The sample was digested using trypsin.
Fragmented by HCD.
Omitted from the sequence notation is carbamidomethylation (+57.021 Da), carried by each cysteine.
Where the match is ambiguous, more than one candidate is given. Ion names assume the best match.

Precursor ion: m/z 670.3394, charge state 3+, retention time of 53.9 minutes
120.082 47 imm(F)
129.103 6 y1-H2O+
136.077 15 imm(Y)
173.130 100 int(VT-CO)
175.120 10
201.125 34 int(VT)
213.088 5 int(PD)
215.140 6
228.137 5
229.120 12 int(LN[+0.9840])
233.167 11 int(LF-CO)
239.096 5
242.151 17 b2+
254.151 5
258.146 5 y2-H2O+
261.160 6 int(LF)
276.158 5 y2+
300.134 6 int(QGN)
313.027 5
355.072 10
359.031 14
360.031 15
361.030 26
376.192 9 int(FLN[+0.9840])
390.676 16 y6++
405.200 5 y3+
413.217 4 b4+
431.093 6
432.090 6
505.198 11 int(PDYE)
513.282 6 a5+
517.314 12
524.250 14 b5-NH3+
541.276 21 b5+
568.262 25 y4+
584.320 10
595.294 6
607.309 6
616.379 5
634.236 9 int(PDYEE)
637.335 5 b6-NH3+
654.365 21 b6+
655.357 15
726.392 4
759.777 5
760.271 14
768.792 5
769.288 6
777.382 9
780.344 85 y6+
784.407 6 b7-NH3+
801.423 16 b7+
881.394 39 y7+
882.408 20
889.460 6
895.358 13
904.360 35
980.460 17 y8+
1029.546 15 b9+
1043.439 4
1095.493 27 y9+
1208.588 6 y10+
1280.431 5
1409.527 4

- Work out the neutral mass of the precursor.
  (m/z − 1.00728) × 3 = 2007.996 Da.

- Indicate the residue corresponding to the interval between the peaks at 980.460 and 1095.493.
  Spacing 115.033 -> asparagine (N) with deamidation, residue mass 115.027.

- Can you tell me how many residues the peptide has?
  17 residues long.

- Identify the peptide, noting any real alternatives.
  - IQGNQLFLN[+0.9840]VTPDYEEK (confidence 99%)

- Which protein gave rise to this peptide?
  Cadherin-related family member 5 (CDHR5, Q9HBB8), residues 73 to 89.

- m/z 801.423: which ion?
  The ion observed at m/z 801.423 is b7+. It represents the first 7 residues (IQGNQLF), charge 1+.